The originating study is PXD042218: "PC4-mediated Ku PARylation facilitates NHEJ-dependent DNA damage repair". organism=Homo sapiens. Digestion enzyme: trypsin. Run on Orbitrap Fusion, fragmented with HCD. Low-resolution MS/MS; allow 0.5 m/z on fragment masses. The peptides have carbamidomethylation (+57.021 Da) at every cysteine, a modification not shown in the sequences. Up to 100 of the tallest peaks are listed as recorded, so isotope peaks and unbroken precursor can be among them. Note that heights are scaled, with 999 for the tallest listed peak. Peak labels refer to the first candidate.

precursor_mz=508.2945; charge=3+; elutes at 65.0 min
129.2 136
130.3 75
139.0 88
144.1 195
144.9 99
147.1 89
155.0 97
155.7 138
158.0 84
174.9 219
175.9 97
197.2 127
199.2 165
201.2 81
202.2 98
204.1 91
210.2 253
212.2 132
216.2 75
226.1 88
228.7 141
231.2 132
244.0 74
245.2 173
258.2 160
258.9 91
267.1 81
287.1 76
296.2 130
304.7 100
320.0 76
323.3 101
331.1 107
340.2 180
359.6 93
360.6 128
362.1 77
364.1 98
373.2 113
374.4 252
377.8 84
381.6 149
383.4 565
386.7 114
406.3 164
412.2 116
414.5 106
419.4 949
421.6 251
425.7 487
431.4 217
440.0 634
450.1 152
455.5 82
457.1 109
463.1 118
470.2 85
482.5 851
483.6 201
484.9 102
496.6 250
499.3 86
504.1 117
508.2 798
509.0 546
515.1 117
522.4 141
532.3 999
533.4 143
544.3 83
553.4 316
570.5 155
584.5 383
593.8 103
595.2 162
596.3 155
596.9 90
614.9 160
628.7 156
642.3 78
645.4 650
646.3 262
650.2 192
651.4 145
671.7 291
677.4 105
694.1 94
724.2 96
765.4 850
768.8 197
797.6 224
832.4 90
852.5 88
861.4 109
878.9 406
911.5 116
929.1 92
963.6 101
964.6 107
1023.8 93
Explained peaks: {"174.9": "y1 +R", "419.4": "y3 +PF", "532.3": "y4 +L", "645.4": "y5 +I", "320.0": "b2 +YR", "650.2": "b5 +TTK", "765.4": "b6 +D", "383.4": "b6++", "440.0": "b7++ +I", "496.6": "b8++ +I", "533.4": "y4 isotope", "646.3": "y5 isotope"}
Putative peptide: YRTTKDIILPFR (very high)
Modifications: none
Molecular formula: C71H115N19O18
Bond coverage: 7 of 11
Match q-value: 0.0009
Taxon: Homo sapiens
Order taken from the database: Y1-R2, T3-K5, P10-F11